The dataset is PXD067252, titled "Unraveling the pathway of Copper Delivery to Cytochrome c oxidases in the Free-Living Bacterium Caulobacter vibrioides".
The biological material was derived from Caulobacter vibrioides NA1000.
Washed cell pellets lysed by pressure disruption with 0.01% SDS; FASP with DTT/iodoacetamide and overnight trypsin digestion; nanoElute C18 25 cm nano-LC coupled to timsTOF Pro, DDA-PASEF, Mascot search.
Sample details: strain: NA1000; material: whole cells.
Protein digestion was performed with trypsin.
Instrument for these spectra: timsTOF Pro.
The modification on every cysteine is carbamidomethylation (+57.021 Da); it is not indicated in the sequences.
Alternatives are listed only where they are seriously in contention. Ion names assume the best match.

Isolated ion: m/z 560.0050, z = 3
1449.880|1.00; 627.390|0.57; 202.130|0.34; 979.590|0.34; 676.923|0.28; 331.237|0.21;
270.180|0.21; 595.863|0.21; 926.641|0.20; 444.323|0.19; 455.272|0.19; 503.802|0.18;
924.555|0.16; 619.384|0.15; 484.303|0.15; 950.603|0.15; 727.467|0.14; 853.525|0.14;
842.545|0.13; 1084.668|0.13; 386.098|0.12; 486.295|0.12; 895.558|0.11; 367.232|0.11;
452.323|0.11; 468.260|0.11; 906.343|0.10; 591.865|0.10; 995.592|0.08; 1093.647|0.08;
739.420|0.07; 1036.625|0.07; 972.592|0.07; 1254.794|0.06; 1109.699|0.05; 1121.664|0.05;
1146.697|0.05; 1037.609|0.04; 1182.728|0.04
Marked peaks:
331.237	y3 +ALK
444.323	y4 +I
1182.728	y10
591.865	y10^2+
627.390	y11^2+ +A
676.923	y12^2+ +V
1449.880	y13 +P
270.180	VAV internal
367.232	VPVA internal
468.260	PWIA internal
Candidate sequences:
- EVPVAVISRPWIALK, probability 90%
PTMs: none
Bond coverage: 6 of 14
Observed mass: 1676.993 Da
Order taken from the database: E1-V2, V6-W11, A13-K15